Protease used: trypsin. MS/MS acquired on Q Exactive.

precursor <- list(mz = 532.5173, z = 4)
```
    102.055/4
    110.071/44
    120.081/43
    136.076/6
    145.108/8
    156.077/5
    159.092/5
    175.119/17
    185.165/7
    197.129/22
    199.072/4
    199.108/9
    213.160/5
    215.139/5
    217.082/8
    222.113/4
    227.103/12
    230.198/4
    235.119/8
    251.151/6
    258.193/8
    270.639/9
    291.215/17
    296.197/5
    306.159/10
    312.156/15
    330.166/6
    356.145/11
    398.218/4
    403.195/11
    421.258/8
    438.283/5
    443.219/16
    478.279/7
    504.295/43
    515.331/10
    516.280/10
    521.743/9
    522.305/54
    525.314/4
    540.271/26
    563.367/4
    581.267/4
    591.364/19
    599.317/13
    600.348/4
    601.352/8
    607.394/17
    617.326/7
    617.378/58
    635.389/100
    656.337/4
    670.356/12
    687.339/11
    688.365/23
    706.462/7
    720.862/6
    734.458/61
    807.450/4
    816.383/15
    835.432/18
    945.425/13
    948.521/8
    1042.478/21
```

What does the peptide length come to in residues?
Length: 16 residues.

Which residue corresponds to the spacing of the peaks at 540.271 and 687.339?
That is a gap of 147.068, so it matches phenylalanine (F) (residue mass 147.068).

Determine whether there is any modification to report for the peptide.
Yep: an iTRAQ 4-plex tag on the N-terminus.

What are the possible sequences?
1. (itraq4)-EELTAFLHPEEFPHMR (near certain)

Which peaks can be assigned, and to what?
immonium H: 110.071
immonium F: 120.081
y4: 540.271
b5: 688.365
y8: 1042.478
b6: 835.432
y1: 175.119
y3: 443.219
y6: 816.383
b4-H2O: 599.317
y7: 945.425
b5-H2O: 670.356
y5: 687.339
int(PEE): 356.145
b2: 403.195
b3: 516.280
y2: 306.159
y8 2+: 521.743
y4 2+: 270.639
b7: 948.521
tag ion: 145.108
b4: 617.326
b11 2+: 720.862
y9-H2O 2+: 581.267
immonium E: 102.055
y3 2+: 222.113
b10 2+: 656.337
int(FLH): 398.218

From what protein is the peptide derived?
Reticulocalbin-3 (Rcn3, Q8BH97), residues 186 to 201.

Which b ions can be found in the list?
b2, b3, b4, b5, b6, b7, b10 and b11.